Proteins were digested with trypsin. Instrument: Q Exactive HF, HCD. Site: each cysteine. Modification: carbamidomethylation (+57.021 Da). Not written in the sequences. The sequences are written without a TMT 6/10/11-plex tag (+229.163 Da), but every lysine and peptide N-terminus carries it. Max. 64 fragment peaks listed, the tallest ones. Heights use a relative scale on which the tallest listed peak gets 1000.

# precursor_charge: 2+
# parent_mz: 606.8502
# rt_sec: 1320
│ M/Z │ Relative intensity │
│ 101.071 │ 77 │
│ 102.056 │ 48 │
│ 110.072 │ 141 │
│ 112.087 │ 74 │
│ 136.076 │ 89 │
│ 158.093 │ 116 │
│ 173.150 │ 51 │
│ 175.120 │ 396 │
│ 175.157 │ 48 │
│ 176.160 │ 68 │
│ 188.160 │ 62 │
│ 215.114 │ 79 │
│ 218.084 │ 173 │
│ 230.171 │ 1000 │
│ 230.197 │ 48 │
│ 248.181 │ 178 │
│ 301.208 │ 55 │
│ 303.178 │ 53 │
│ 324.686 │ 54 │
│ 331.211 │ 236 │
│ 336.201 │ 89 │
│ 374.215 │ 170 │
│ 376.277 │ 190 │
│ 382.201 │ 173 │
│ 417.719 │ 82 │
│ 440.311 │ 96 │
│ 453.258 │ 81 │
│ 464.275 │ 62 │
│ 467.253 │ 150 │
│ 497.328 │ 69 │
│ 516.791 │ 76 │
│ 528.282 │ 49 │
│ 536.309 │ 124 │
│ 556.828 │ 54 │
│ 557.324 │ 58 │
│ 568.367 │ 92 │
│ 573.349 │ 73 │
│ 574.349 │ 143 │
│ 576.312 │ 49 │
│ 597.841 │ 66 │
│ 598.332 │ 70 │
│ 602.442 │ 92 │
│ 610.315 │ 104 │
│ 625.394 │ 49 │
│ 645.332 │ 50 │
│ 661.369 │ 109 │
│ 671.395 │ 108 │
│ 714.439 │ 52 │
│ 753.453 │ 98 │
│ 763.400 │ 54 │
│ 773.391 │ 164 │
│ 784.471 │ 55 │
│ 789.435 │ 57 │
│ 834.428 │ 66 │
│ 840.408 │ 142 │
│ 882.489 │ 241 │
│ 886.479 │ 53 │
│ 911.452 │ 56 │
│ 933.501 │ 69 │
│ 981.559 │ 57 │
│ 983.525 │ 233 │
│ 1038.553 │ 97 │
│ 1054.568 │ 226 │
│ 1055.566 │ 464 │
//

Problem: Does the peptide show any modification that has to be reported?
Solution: The answer is no.

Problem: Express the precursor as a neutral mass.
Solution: Neutral mass: 1211.686 Da; formula: (m/z − 1.00728) × 2.

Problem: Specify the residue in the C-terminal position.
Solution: Arginine, symbol R.

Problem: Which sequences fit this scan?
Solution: PLGAGQEVGR
Estimated probability: 0.99

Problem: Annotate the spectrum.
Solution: {"101.071": "Imm-Q", "102.056": "Imm-E", "112.087": "Imm-R-NH3", "158.093": "y1-NH3", "175.120": "y1", "215.114": "y2-NH3", "230.171": "cleaved tag", "331.211": "y3", "440.311": "b2", "497.328": "b3", "568.367": "b4", "597.841": "precursor-H2O^2+", "598.332": "precursor-NH3^2+", "625.394": "b5", "645.332": "y6", "753.453": "b6", "773.391": "y8", "882.489": "b7", "886.479": "y9", "981.559": "b8"}

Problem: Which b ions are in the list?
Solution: b2, b3, b4, b5, b6, b7 and b8.

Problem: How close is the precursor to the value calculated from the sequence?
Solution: The error is +2.7 ppm, given a calculated m/z of 606.8485.